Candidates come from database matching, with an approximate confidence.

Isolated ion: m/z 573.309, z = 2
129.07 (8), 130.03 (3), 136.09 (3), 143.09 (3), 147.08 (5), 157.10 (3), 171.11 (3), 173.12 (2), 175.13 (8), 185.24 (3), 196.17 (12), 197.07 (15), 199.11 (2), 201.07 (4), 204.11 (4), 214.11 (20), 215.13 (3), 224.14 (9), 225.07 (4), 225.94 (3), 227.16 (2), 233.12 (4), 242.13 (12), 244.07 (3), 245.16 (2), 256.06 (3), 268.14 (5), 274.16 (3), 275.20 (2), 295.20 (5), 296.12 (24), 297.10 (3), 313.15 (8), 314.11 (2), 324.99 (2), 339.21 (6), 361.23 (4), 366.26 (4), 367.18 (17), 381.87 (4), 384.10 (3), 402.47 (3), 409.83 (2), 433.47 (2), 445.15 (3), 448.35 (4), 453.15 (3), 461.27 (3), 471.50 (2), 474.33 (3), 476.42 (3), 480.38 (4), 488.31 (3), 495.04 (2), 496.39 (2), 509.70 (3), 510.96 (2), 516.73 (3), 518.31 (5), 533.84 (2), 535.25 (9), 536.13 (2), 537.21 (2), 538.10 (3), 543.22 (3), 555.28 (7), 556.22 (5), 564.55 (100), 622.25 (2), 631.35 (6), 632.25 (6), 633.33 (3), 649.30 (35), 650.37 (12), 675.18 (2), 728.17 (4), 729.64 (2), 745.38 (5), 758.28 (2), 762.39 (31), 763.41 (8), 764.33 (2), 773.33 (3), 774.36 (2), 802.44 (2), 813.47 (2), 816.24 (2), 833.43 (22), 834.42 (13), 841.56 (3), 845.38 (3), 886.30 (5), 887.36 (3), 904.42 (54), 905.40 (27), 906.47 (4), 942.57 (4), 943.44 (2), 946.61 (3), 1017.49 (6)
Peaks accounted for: 175.13 -> y1, 274.16 -> y2, 361.23 -> y3, 535.25 -> y4, 649.30 -> y5, 762.39 -> y6, 833.43 -> y7, 904.42 -> y8, 1017.49 -> y9, 242.13 -> b2, 313.15 -> b3, 157.10 -> y1-18, 631.35 -> y5-18, 632.25 -> y5-17, 745.38 -> y6-17, 224.14 -> b2-18, 295.20 -> b3-18, 296.12 -> b3-17, 366.26 -> b4-18, 367.18 -> b4-17, 214.11 -> a2, 564.55 -> prec-18(2+), 536.13 -> y4 iso1, 633.33 -> y5-17 iso1, 650.37 -> y5 iso1, 763.41 -> y6 iso1, 834.42 -> y7 iso1, 905.40 -> y8 iso1
Top hit: QLAALNC[Propionamide]SVR - very likely, 90%
Molecular formula: C47H84N16O15S
Theoretical neutral mass: 1144.6023 Da
Intensity explained: 65%
Source protein: Nuclear pore complex protein Nup50 (NUP50, Q9UKX7)
Protein positions: 159-168
Protein's organism: Homo sapiens
Order not shown by the fragments: none

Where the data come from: In terms of species, the sample is from Homo sapiens. Sample details: strain: HEK293T; material: cells; treatment: biotin; extract: streptavidin pull-down of biotinylated proteins. The protease here was trypsin. The instrument was Orbitrap Fusion, and the fragmentation method was HCD. MS2 resolution: low (0.5 m/z tolerance).